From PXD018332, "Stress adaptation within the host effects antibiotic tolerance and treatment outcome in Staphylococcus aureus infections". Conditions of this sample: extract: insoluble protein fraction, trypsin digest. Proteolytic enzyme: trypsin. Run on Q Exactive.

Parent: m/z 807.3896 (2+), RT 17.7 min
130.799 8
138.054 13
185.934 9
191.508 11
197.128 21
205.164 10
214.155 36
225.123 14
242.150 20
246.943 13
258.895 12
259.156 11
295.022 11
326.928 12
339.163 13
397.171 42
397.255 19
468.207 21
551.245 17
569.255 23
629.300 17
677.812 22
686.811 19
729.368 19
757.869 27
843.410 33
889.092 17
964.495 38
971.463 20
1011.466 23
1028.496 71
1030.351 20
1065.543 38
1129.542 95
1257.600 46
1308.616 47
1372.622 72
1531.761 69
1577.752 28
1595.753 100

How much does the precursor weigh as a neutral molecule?
The expression (m/z − 1.00728) × 2 evaluates to 1612.765 Da.

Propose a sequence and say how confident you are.
QIDGATGQNAM(+15.99)NHIK (confidence 99%)

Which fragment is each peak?
1129.542 (y10) | 1372.622 (y13) | 1028.496 (y9) | 1308.616 (y13-CH4SO) | 1257.600 (y12) | 397.171 (b4-NH3) | 964.495 (y9-CH4SO) | 1065.543 (y10-CH4SO) | 214.155 (a2) | 843.410 (y7) | 1011.466 (y9-NH3) | 569.255 (b6-NH3) | 677.812 (y13-H2O^2+) | 468.207 (b5-NH3) | 242.150 (b2) | 971.463 (y8) | 686.811 (y13^2+) | 397.255 (y3) | 729.368 (y6) | 629.300 (y12^2+) | 225.123 (b2-NH3) | 339.163 (b3-H2O)

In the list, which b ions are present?
b2.

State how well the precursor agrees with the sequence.
The calculated m/z equals 807.3887; accordingly, the error equals +1.2 ppm.

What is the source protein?
Dihydrolipoyllysine-residue acetyltransferase component of pyruvate dehydrogenase complex (pdhC, Q59821), residues 403 to 417 (other genes whose proteins hold it: 1).